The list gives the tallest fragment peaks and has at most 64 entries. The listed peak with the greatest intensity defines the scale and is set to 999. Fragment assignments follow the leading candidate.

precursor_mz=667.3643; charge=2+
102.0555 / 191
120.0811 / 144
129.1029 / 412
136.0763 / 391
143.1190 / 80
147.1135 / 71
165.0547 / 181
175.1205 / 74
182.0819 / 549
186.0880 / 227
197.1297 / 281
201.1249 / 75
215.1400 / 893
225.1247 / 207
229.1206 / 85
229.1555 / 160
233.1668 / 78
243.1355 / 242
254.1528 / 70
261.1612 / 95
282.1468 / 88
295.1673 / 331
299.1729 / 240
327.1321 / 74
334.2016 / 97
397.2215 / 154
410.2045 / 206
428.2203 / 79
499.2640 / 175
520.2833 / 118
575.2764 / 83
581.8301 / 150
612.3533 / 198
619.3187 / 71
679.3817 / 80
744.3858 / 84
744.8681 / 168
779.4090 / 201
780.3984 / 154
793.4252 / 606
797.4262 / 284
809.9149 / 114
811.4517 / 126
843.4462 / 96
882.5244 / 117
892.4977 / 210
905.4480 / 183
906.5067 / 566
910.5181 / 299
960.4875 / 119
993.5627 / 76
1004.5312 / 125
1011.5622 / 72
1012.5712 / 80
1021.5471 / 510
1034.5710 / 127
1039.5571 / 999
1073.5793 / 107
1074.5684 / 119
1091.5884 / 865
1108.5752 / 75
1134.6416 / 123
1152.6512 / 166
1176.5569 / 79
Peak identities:
mz,ion
182.0819,y_1 +Y
295.1673,y_2 +I
679.3817,y_5 +RVE
793.4252,y_6 +N
397.2215,y_6++
906.5067,y_7 +L
1034.5710,y_8 +Q
1091.5884,y_9 +G
243.1355,b_2 +EL
428.2203,b_4 +GQ
811.4517,b_7 +LNR
910.5181,b_8 +V
1039.5571,b_9 +E
520.2833,b_9++
1152.6512,b_10 +I
1073.5793,y_9-H2O
1074.5684,y_9-NH3
225.1247,b_2-H2O
282.1468,b_3-H2O
410.2045,b_4-H2O
892.4977,b_8-H2O
1021.5471,b_9-H2O
1134.6416,b_10-H2O
102.0555,a_1
215.1400,a_2
882.5244,a_8
1011.5622,a_9
186.0880,internal-GQ
201.1249,internal-VE-CO
229.1206,internal-VE
299.1729,internal-LGQ
499.2640,internal-NRVE
136.0763,imm Y
1012.5712,a_9 13C
Candidate: ELGQLNRVEIY
Conf.: 0.99
PTMs: none
Elemental formula: C59H96N16O19
Monoisotopic mass: 1332.7038 Da
Error: +7.7 ppm
Backbone bonds with an ion: 9 of 10
Termini: one end was not made by the enzyme
Order taken from the database: E1-L2

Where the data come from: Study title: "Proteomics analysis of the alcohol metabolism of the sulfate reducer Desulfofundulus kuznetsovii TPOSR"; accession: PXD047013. This sample is of Desulfofundulus sp. TPOSR origin. Recorded for this sample: strain: TPOSR (DSM 110707); genome: GCF_011393055.1; material: cells; treatment: methanol (20 mM) as electron donor; time: mid-exponential phase. Proteins were subjected to digestion with trypsin. Note that the data were acquired on Orbitrap Exploris 480 with HCD fragmentation.